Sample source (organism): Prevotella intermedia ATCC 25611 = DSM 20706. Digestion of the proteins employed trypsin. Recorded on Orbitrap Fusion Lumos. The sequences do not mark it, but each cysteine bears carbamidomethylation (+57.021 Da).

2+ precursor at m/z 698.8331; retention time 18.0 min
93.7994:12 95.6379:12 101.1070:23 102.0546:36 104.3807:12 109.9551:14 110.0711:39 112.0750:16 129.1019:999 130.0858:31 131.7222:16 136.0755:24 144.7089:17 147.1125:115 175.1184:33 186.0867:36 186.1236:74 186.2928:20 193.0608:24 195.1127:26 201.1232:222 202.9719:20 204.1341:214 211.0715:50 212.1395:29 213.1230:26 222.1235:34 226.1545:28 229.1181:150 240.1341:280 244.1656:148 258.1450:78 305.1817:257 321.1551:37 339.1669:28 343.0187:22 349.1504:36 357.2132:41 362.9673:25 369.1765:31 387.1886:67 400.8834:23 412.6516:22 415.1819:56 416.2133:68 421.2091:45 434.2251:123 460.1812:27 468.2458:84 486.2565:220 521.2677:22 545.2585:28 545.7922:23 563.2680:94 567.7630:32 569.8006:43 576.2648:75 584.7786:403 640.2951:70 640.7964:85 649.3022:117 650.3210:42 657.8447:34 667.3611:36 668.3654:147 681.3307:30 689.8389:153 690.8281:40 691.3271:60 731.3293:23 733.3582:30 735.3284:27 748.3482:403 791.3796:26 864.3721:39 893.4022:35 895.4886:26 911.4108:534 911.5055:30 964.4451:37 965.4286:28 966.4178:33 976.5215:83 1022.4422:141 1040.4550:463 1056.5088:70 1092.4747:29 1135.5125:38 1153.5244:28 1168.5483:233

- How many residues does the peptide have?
  Residue count: 12.

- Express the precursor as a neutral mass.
  Subtract 1.00728 from the m/z and multiply the result by 2: 1395.652 Da.

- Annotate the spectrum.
  - imm. K, 101.1070
- imm. E, 102.0546
- y1-H2O, 129.1019
- y1-NH3, 130.0858
- imm. Y, 136.0755
- y1, 147.1125
- GQ internal, 186.0867
- y2-H2O, 186.1236
- a2, 201.1232
- y2, 204.1341
- b2, 229.1181
- EK-H2O internal, 240.1341
- EK internal, 258.1450
- y3, 305.1817
- YGQ internal, 349.1504
- b3, 357.2132
- EKE-H2O internal, 369.1765
- EKE internal, 387.1886
- y4-H2O, 416.2133
- KEY internal, 421.2091
- y4, 434.2251
- b4-H2O, 468.2458
- b4, 486.2565
- y5-H2O, 545.2585
- y5, 563.2680
- y10-NH3++, 576.2648
- y10++, 584.7786
- y11-H2O++, 640.2951
- y11-H2O++ M+1, 640.7964
- y11++, 649.3022
- y6, 691.3271
- y7, 748.3482
- y8-H2O, 893.4022
- y8, 911.4108
- y9-H2O, 1022.4422
- y9, 1040.4550
- y10, 1168.5483

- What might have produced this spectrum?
  VEKEYGQEETGK
Match confidence: almost certain, 99%